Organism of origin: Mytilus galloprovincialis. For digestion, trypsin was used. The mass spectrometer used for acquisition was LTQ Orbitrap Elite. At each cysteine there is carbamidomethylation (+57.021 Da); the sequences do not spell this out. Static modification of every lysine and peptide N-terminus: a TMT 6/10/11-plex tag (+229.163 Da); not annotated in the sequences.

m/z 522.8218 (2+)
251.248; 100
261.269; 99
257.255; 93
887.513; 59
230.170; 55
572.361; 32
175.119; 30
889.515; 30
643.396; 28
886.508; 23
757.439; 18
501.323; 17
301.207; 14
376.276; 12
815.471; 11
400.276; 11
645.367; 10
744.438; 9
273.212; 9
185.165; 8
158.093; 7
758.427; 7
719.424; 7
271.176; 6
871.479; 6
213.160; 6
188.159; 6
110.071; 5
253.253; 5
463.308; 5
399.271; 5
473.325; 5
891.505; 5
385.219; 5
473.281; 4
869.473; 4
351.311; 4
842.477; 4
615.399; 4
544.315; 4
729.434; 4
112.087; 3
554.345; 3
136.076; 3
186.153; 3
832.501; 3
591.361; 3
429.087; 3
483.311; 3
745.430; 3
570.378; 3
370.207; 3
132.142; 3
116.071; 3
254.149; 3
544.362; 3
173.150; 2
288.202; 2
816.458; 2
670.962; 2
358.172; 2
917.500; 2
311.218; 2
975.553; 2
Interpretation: AVTAANLR
Probability: 99%
Alternative assignments: n/a
Elemental formula: C42[13C]4H82N13[15N]O13
Precursor error: +0.0 ppm
Share of listed intensity explained: 34%
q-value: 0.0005
Protein: DED domain-containing protein (MGAL_10B076022, A0A8B6HHA3)
Residues: 905-912
Taxon: Mytilus galloprovincialis
Matched peaks: 112.087 (Imm-R-NH3) | 158.093 (y1-NH3) | 175.119 (y1) | 230.170 (tag ion) | 271.176 (y2-NH3) | 273.212 (a1) | 288.202 (y2) | 301.207 (b1) | 358.172 (internal TAAN) | 370.207 (internal AANL) | 385.219 (y3-NH3) | 400.276 (b2) | 473.281 (y4) | 473.325 (a3) | 483.311 (b3-H2O) | 501.323 (b3) | 544.315 (y5) | 544.362 (a4) | 554.345 (b4-H2O) | 572.361 (b4) | 615.399 (a5) | 643.396 (b5) | 645.367 (y6) | 744.438 (y7) | 757.439 (b6)